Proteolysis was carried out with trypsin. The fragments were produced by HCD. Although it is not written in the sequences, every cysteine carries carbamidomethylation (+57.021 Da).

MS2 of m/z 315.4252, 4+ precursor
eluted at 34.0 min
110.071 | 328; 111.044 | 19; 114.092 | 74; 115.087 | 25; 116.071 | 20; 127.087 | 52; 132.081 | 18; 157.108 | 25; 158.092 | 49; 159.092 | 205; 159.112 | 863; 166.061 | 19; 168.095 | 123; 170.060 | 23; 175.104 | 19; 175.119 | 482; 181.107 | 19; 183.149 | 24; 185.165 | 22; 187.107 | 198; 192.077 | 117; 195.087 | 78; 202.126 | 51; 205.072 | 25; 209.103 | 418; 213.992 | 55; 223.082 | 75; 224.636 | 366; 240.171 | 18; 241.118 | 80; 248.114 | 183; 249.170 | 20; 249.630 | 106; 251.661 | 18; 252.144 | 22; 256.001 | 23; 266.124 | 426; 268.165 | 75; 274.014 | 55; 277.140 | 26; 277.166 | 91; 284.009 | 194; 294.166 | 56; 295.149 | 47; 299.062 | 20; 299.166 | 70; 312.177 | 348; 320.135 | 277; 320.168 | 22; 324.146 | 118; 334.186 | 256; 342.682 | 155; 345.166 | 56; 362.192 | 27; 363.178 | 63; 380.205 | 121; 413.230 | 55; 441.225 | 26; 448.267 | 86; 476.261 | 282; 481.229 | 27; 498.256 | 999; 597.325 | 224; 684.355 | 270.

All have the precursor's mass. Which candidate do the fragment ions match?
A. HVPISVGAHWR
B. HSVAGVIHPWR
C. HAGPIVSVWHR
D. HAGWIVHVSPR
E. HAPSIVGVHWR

The answer is HAGPIVSVWHR, option C. How many b and y ions does each candidate match? 5 for A, 2 for B, 13 for C, 4 for D and 7 for E.

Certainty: secure
Peaks accounted for:
| m/z | ion |
|---|---|
| 110.071 | Imm-H |
| 157.108 | y1-H2O |
| 158.092 | y1-NH3 |
| 159.092 | Imm-W |
| 159.112 | internal VS-CO |
| 175.119 | y1 |
| 181.107 | a2 |
| 187.107 | internal VS |
| 209.103 | b2 |
| 241.118 | y3-NH3(2+) |
| 248.114 | b3-H2O |
| 249.630 | y3(2+) |
| 266.124 | b3 |
| 268.165 | internal GPI |
| 294.166 | y2-H2O |
| 295.149 | y2-NH3 |
| 299.166 | y4(2+) |
| 312.177 | y2 |
| 324.146 | internal WH |
| 342.682 | y5(2+) |
| 345.166 | b4-H2O |
| 362.192 | b10(3+) |
| 363.178 | b4 |
| 448.267 | a5 |
| 476.261 | b5 |
| 481.229 | y3-NH3 |
| 498.256 | y3 |
| 597.325 | y4 |
| 684.355 | y5 |